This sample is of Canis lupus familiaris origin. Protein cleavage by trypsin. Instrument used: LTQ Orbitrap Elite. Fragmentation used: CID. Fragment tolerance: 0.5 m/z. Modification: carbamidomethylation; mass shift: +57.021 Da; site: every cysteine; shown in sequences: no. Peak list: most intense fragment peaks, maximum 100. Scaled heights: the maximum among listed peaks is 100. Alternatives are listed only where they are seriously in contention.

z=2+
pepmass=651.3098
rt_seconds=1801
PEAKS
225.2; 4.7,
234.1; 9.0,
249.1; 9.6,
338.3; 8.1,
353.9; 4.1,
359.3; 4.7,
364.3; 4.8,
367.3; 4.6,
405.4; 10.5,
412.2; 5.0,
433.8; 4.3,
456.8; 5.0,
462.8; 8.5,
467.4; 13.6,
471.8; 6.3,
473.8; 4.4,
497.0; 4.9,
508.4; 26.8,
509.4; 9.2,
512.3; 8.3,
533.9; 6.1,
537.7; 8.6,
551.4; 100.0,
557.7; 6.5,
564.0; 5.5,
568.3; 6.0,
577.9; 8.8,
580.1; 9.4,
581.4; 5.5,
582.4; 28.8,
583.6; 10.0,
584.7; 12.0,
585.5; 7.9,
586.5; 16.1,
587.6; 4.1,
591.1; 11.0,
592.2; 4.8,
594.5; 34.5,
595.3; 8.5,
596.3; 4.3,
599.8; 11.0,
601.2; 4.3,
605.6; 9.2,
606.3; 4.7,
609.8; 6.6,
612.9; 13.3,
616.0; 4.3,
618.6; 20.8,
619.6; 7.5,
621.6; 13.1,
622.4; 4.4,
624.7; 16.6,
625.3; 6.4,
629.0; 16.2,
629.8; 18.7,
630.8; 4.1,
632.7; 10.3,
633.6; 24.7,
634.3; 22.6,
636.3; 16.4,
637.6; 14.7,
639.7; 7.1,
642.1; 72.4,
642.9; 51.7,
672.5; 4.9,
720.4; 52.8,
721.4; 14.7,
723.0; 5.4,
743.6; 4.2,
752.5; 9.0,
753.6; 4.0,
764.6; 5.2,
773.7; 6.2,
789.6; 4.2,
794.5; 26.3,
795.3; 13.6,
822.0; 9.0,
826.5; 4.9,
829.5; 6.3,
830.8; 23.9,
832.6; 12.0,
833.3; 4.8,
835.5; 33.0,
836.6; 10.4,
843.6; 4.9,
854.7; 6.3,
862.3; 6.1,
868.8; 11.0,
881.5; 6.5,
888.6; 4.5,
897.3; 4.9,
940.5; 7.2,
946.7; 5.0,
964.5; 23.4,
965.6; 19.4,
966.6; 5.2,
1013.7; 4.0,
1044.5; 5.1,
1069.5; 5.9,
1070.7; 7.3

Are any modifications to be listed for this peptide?
The answer is no.

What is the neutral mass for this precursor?
First m/z − 1.00728, then × 2: 1300.605 Da.

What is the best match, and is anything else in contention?
LSHEDPDYGLR
How sure: 99%

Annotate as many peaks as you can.
338.3 [b3], 467.4 [b4], 508.4 [y4], 509.4 [y4 13C], 551.4 [y9 2+], 582.4 [b5], 642.1 [p-H2O 2+], 720.4 [y6], 721.4 [y6 13C], 794.5 [b7], 795.3 [b7 13C], 835.5 [y7], 836.6 [y7 13C], 964.5 [y8]